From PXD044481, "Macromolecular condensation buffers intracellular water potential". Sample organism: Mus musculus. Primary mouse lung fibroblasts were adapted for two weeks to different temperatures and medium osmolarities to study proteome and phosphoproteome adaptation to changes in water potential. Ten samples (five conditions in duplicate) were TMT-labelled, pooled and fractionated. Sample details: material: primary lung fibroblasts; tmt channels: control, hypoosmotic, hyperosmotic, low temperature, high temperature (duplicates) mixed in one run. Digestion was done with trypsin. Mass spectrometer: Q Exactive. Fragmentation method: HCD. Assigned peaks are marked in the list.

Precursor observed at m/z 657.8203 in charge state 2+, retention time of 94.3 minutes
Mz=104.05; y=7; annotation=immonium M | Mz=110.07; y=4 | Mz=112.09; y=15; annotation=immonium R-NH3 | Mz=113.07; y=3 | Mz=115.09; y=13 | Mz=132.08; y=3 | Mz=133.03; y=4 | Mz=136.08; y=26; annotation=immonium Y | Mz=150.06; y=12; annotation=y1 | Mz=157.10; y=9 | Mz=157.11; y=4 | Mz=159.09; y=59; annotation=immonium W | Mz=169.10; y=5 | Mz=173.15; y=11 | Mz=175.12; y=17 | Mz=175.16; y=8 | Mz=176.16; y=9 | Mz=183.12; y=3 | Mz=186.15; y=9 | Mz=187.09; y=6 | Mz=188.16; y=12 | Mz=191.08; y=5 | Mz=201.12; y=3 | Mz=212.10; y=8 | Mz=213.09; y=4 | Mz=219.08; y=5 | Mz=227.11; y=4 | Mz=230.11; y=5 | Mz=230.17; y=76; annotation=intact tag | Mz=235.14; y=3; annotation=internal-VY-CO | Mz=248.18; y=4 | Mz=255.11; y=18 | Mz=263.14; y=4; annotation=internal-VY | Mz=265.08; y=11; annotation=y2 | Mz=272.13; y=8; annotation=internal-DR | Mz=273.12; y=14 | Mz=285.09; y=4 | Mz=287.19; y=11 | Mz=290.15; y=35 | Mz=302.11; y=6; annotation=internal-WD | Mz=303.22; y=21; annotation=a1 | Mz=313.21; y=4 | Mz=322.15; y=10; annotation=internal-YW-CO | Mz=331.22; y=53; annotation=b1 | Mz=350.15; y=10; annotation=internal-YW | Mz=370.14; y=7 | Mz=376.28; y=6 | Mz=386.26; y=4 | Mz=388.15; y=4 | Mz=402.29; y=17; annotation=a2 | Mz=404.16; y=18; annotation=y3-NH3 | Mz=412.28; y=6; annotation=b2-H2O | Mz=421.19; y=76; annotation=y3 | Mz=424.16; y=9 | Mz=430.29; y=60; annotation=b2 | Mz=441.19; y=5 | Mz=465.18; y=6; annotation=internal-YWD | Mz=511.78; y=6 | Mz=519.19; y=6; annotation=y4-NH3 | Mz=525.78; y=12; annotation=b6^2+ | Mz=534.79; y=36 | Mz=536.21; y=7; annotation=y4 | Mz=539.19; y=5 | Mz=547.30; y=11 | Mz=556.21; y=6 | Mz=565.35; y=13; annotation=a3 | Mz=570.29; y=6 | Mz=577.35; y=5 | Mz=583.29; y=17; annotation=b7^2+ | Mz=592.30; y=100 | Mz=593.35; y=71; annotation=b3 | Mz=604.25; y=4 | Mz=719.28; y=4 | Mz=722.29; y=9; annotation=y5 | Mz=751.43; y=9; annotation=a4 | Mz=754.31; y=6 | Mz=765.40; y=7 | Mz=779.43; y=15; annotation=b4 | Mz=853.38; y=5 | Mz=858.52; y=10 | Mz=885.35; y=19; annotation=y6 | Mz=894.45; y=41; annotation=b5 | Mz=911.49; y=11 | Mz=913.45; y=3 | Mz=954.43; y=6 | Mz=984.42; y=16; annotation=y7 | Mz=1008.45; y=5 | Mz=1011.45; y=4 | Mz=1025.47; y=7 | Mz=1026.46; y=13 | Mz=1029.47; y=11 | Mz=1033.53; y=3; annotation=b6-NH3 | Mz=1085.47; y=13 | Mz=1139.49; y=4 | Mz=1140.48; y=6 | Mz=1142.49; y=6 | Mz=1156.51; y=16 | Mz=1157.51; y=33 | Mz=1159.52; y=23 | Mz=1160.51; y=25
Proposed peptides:
1. (tmt)-TVYWDRDM (0.99)
PTMs: a TMT 6/10/11-plex tag on the N-terminus
Chemical formula: C56[13C]4H88N13[15N]O17S
Theoretical neutral mass: 1313.6277 Da
Precursor mass error: -1.3 ppm
Intensity explained: 52%
Bonds covered: 7 of 7